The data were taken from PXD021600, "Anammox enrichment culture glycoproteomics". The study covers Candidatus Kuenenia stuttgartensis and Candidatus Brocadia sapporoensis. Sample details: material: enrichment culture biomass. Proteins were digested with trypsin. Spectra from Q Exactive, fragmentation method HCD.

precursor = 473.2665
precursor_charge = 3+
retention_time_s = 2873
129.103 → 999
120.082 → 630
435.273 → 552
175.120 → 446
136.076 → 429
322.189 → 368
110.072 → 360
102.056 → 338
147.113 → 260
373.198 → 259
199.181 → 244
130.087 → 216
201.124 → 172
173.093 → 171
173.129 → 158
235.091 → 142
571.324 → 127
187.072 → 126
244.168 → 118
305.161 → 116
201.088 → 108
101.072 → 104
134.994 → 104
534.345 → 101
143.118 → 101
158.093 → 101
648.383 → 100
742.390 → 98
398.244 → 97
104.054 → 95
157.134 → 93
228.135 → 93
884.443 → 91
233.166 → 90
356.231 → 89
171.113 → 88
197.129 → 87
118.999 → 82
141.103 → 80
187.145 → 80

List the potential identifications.
KVQVGEENVLFR (confidence 0.99)

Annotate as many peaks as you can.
{"imm(Q)": 101.072, "imm(E)": 102.056, "imm(F)": 120.082, "y1-NH3": 158.093, "y1": 175.120, "y2-NH3": 305.161, "y2": 322.189, "b3": 356.231, "y3": 435.273, "y4": 534.345, "y5": 648.383, "b8": 884.443}

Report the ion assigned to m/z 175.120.
What appears at m/z 175.120 is y1, namely the last residue (R), charge 1+.

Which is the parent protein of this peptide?
Corrinoid/iron-sulfur protein large subunit (acsC_1, A0A2C9CDH8, Kuenenia stuttgartiensis), residues 72 to 83 (shared; other genes: 1).

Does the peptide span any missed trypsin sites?
1 left uncut: after K1.

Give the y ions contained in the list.
y1, y2, y3, y4 and y5.